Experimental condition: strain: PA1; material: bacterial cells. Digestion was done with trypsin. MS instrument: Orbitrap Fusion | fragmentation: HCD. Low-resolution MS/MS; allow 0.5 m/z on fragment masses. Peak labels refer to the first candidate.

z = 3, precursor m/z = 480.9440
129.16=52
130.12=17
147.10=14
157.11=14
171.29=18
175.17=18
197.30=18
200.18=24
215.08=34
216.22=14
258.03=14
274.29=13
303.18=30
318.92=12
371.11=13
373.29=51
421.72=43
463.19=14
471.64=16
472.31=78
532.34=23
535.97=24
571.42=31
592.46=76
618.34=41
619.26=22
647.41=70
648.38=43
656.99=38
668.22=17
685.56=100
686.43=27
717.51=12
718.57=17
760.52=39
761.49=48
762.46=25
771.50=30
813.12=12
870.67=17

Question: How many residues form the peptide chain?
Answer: The peptide is 13 residues long.

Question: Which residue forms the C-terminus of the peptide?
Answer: Arginine, written R.

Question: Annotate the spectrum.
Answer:
m/z 175.17: y1 +R
m/z 274.29: y2 +V
m/z 373.29: y3 +V
m/z 472.31: y4 +V
m/z 571.42: y5 +V
m/z 471.64: y8++ +RDV
m/z 535.97: y9++ +E
m/z 592.46: y10++ +L
m/z 656.99: y11++ +E
m/z 685.56: y12++ +G
m/z 129.16: b2 +AG
m/z 258.03: b3 +E
m/z 371.11: b4 +L
m/z 771.50: b7 +ERD
m/z 157.11: y1-H2O

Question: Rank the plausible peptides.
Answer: AGELERDVVVVVR
How sure: 0.99
Not ruled out: none found